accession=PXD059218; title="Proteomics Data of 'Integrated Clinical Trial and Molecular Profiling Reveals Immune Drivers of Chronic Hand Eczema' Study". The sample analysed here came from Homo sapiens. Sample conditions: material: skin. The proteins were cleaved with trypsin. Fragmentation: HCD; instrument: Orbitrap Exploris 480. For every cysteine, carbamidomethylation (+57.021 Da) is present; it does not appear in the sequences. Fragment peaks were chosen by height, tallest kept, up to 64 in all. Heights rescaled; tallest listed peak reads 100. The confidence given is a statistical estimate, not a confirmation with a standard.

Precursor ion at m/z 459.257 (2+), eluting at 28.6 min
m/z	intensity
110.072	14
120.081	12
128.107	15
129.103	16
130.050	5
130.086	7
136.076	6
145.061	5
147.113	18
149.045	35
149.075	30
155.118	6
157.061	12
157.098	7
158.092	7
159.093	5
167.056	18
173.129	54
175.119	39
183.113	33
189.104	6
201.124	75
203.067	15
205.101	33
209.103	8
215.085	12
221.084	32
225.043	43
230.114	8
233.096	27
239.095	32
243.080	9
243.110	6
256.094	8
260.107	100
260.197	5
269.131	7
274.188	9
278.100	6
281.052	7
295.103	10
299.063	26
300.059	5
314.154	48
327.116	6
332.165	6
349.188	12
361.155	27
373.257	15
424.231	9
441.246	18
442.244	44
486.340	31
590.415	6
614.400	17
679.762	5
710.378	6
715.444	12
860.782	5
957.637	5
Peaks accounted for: 175.119 = y1; 274.188 = y2; 373.257 = y3; 486.340 = y4; 614.400 = y5; 715.444 = y6; 203.067 = b2; 158.092 = y1-NH3
Top candidate: SDTQLVVR
Confidence in the match: highly likely, 90%
Close rivals: n/a
Modified residues: none; Molecular formula: C38H68N12O14; Share of listed intensity explained: 13%; Cleavages seen: 6 of 7; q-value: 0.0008; Protein match: Stalled ribosome sensor GCN1 (GCN1, Q92616); Location: 1894-1901; Protein's organism: Homo sapiens; Precursor neutral mass: 916.499 Da; Order not fixed by the main ion series: S1-D2